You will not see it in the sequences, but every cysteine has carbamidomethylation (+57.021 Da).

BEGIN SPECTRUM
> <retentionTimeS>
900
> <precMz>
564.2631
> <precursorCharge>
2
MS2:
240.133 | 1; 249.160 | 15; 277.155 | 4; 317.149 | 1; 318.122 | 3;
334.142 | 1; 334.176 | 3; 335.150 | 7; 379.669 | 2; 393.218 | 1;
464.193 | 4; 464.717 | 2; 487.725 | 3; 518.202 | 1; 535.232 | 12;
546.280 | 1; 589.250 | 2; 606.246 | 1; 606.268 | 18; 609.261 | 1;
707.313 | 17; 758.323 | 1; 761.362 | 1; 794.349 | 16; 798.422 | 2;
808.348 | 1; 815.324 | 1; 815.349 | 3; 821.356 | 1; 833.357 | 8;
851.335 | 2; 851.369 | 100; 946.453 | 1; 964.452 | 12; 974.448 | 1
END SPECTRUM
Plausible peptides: {"YLGSTAAECR": 0.99}
Mods: only the fixed ones | Chemical formula: C46H74N14O17S | Theoretical neutral mass: 1126.5077 Da | Matched intensity: 88% | Backbone bonds with an ion: 8 of 9 | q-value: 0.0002 | Precursor neutral mass: 1126.512 Da | Order taken from the database: C9-R10
Fragment matches:
851.369  y8
606.268  y5
707.313  y6
794.349  y7
249.160  a2
964.452  y9
535.232  y4
833.357  y8-H2O
335.150  y2
464.193  y3
277.155  b2
318.122  y2-NH3
334.176  b3
518.202  y4-NH3

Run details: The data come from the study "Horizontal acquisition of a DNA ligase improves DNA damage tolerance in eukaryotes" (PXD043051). The sample originates from Adineta vaga. Experimental condition: material: whole animal soluble protein extract. The sample was digested using trypsin. What were the spectra measured on? timsTOF Pro.